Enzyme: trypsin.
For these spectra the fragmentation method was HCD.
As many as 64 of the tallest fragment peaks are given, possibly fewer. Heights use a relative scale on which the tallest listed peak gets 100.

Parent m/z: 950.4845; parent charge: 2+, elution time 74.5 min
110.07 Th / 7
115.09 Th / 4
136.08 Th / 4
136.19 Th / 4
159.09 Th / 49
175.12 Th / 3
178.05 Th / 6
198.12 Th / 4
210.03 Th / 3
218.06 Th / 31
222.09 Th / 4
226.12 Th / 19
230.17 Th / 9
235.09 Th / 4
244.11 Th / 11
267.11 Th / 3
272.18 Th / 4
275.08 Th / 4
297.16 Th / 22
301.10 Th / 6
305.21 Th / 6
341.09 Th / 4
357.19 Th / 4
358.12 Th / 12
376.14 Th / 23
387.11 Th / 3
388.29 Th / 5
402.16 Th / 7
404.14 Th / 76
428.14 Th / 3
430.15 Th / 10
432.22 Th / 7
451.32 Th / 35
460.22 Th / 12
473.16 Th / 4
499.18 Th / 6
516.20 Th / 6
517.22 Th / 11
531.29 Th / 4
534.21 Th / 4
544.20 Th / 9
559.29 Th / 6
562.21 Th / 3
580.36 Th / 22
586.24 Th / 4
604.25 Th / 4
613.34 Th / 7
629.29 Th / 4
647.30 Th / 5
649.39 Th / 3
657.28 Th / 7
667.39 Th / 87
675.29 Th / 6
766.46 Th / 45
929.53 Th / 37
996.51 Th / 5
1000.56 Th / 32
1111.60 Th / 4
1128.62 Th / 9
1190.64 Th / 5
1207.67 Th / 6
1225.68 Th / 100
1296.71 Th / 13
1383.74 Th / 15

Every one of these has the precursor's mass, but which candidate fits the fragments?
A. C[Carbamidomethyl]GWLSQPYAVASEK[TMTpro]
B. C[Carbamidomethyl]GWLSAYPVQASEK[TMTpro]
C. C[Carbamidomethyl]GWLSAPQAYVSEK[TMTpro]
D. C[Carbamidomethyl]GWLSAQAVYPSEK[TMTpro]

C[Carbamidomethyl]GWLSAPQAYVSEK[TMTpro], listed as C.

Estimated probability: 0.99
Fragment annotation: 451.32 y1; 580.36 y2; 667.39 y3; 766.46 y4; 929.53 y5; 1000.56 y6; 1128.62 y7; 1225.68 y8; 613.34 y8++; 1296.71 y9; 1383.74 y10; 218.06 b2; 404.14 b3; 517.22 b4; 604.25 b5; 675.29 b6; 649.39 y3-H2O; 1111.60 y7-NH3; 1207.67 y8-H2O; 586.24 b5-H2O; 657.28 b6-H2O; 376.14 a3; 647.30 a6; 198.12 int(PQ-CO); 226.12 int(PQ); 244.11 int(GW); 297.16 int(APQ); 357.19 int(GWL); 460.22 int(PQAY); 559.29 int(PQAYV); 136.08 imm(Y); 159.09 imm(W); 305.21 intact tag